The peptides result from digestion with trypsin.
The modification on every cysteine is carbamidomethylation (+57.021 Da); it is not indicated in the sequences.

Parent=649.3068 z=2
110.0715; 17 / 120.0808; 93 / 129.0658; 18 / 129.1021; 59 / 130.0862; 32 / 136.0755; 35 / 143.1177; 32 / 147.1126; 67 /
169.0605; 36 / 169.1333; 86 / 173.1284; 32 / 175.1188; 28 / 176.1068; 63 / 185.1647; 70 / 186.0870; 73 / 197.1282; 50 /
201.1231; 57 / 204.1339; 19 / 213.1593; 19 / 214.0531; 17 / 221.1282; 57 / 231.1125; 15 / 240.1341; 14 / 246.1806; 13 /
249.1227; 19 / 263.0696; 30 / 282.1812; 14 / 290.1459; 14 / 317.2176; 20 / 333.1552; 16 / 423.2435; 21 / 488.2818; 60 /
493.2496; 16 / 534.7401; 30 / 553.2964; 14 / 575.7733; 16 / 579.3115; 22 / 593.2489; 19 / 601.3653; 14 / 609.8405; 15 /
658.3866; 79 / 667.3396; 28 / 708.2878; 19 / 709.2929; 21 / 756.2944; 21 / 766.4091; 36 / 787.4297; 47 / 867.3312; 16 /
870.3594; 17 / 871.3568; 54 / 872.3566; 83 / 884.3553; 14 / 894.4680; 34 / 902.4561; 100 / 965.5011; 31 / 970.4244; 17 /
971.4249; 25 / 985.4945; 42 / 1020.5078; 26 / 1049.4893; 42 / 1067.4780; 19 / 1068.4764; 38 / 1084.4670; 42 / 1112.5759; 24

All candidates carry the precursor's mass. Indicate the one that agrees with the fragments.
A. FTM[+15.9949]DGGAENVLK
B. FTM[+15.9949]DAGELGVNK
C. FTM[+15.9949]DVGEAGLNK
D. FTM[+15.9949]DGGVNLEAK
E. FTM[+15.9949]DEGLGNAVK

Answer: E, FTM[+15.9949]DEGLGNAVK.

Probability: 99%
Peak labels: 147.1126 -> y1+ | 246.1806 -> y2+ | 317.2176 -> y3+ | 488.2818 -> y5+ | 601.3653 -> y6+ | 658.3866 -> y7+ | 787.4297 -> y8+ | 902.4561 -> y9+ | 1049.4893 -> y10+ | 575.7733 -> y11++ | 249.1227 -> b2+ | 129.1021 -> y1-H2O+ | 130.0862 -> y1-NH3+ | 985.4945 -> y10-CH4SO+ | 231.1125 -> b2-H2O+ | 221.1282 -> a2+ | 120.0808 -> Imm-F